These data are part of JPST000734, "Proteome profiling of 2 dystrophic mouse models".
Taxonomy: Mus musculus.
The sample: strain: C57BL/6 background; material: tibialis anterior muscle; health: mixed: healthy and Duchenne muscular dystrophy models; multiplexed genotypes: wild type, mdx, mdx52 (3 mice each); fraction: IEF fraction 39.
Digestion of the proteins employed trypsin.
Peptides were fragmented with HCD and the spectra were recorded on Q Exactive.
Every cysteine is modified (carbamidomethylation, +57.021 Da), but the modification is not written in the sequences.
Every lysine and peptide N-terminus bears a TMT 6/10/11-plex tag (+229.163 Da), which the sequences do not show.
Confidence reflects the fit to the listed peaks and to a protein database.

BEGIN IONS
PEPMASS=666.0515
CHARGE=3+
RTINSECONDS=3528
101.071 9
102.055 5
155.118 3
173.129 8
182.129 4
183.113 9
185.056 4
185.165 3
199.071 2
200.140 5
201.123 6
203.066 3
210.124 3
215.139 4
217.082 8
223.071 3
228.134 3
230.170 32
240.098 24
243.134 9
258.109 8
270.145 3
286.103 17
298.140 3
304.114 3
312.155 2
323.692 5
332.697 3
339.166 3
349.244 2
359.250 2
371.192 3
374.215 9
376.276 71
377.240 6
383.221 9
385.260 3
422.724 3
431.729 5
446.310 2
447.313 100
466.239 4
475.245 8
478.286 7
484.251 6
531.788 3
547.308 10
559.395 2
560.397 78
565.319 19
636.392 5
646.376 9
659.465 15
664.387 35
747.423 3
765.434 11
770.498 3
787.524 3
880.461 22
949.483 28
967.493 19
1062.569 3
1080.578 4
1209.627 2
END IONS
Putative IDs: {"FTSVTDSLEQVLAK": "99%"}
Modifications: only the fixed ones
Formula: C84[13C]8H152N18[15N]2O28
Cleavages seen: 13 of 13
Assignments:
101.071	Q immonium
102.055	E immonium
173.129	internal VT-CO
183.113	internal VT-H2O
185.056	internal DS-H2O
199.071	internal TD-H2O
200.140	internal QV-CO
201.123	internal VT
203.066	internal DS
215.139	internal LE-CO
217.082	internal TD
228.134	internal QV
230.170	intact tag
240.098	internal EQ-H2O
243.134	internal LE
258.109	internal EQ
286.103	internal TDS-H2O
304.114	internal TDS
349.244	a1
359.250	y1-NH3
371.192	internal LEQ
376.276	y1
377.240	b1
447.313	y2
478.286	b2
547.308	b3-H2O
560.397	y3
565.319	b3
636.392	a4
646.376	b4-H2O
659.465	y4
664.387	b4
747.423	b5-H2O
765.434	b5
770.498	y5-NH3
787.524	y5
880.461	b6
949.483	b7-H2O
967.493	b7
1062.569	b8-H2O
1080.578	b8
1209.627	b9